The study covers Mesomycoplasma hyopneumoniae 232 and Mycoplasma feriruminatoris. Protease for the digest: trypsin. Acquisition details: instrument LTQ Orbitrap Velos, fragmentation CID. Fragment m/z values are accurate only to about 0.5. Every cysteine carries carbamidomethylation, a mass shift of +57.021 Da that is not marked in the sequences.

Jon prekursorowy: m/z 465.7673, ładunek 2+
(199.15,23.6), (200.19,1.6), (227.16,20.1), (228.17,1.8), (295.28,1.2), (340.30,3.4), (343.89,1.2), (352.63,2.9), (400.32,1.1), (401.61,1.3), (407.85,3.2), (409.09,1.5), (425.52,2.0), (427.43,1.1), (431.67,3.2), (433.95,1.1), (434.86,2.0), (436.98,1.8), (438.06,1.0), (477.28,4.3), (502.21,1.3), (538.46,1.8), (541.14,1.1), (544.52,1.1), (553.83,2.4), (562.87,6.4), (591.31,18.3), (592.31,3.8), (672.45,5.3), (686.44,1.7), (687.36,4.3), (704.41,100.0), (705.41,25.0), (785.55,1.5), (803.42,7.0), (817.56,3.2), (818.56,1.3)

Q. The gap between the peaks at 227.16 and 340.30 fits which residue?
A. Delta = 113.14; match: leucine or isoleucine (L/I) (residue mass 113.08).

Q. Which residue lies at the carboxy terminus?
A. Lysine, i.e. K.

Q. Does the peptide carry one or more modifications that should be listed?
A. None.

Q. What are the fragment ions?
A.
mz,ion
477.28,y4
591.31,y5
704.41,y6
352.63,y6 2+
817.56,y7
227.16,b2
340.30,b3
687.36,y6-NH3
199.15,a2
592.31,y5 isotope
705.41,y6 isotope
818.56,y7 isotope

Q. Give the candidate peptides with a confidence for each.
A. {"LILNSNEK": "99%"}

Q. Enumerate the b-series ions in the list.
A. b2 and b3.